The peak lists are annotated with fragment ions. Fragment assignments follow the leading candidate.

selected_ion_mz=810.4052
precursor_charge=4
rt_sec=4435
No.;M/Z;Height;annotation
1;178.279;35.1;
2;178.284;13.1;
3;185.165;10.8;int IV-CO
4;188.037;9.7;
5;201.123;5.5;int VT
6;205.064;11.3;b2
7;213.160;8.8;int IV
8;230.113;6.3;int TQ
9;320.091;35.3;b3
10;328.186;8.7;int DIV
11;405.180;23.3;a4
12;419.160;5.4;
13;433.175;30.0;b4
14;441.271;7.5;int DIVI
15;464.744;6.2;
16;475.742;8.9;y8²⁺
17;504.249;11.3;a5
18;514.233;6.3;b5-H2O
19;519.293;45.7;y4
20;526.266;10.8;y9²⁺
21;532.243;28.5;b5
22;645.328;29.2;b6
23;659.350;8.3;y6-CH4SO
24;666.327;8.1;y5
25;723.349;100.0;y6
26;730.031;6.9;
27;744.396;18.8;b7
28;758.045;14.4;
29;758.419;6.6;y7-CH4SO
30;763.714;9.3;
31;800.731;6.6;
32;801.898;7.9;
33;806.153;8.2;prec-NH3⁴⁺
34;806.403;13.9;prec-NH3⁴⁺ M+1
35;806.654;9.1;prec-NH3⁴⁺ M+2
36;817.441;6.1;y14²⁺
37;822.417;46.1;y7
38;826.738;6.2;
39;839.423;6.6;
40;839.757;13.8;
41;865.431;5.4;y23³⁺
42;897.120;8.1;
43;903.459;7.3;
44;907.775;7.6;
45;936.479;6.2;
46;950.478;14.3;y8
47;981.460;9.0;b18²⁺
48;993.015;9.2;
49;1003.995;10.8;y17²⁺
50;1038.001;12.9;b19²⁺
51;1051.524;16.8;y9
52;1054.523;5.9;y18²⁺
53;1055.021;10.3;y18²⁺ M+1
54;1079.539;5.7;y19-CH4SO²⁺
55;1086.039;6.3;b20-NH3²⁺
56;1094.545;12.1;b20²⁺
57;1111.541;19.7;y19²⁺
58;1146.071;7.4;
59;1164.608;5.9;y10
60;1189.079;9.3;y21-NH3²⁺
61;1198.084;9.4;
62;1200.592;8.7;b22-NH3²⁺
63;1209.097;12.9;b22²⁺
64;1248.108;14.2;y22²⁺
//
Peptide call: GM[+15.9949]DIVIVTTANTDEEARELLTQVGM[+15.9949]PFQK
Estimated confidence: confident, 99%
Error: +0.6 ppm
Matched intensity: 78%
Cleavages seen: 18 of 28
Organism: Bacillus subtilis
Order not shown by the fragments: G1-M2, T8-A10, D13-E15, A16-E18, P26-K29

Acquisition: Species of origin: Bacillus subtilis subsp. subtilis str. 168. Recorded for this sample: strain: 168; material: cells, soluble proteome; treatment: in-cell crosslinking with DSSO; extract: crosslinked peptides enriched by cation exchange and size exclusion chromatography. Enzyme used for proteolysis: trypsin. The instrument in this experiment was Orbitrap Fusion Lumos.